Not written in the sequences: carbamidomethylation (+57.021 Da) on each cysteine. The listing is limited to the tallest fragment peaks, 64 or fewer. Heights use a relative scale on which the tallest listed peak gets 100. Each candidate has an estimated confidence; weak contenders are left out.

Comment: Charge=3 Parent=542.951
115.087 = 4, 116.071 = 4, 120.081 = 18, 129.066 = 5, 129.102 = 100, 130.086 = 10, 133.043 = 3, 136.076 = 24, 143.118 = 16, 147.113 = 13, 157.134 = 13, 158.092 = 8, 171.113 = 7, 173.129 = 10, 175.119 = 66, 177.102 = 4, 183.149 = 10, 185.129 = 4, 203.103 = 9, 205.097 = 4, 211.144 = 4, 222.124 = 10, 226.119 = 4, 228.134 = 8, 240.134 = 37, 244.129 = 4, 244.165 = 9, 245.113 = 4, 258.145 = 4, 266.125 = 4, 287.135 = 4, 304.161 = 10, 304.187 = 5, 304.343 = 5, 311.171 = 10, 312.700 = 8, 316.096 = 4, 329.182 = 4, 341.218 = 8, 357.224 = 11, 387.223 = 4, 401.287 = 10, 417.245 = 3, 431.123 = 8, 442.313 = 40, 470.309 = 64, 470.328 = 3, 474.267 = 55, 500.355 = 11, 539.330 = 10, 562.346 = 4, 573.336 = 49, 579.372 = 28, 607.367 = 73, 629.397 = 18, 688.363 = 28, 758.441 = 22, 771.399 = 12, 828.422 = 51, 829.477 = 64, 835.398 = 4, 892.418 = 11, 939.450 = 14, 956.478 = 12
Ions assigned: 158.092 [y1-NH3] | 175.119 [y1] | 287.135 [y2-NH3] | 304.161 [y2] | 304.187 [b5(2+)] | 357.224 [b3] | 417.245 [y3] | 442.313 [a4] | 470.309 [b4] | 474.267 [y4] | 573.336 [y5] | 579.372 [a5] | 607.367 [b5] | 688.363 [y6] | 771.399 [y7-CH4SO] | 828.422 [y8-CH4SO] | 835.398 [y7] | 892.418 [y8] | 956.478 [y9-CH4SO]
Candidate: RLSIHQGM[Oxidation]DVGLER
Confidence: 99%
Mods: oxidation on M8 | Molecular formula: C67H115N23O22S | Theoretical neutral mass: 1625.8308 Da | Matched intensity: 49% | Bond coverage: 11 of 13 | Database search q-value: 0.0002 | Neutral mass: 1625.831 Da | Residues whose order the peaks leave open: R1-S3

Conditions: Digestion enzyme: trypsin. Analysis was carried out on Q Exactive.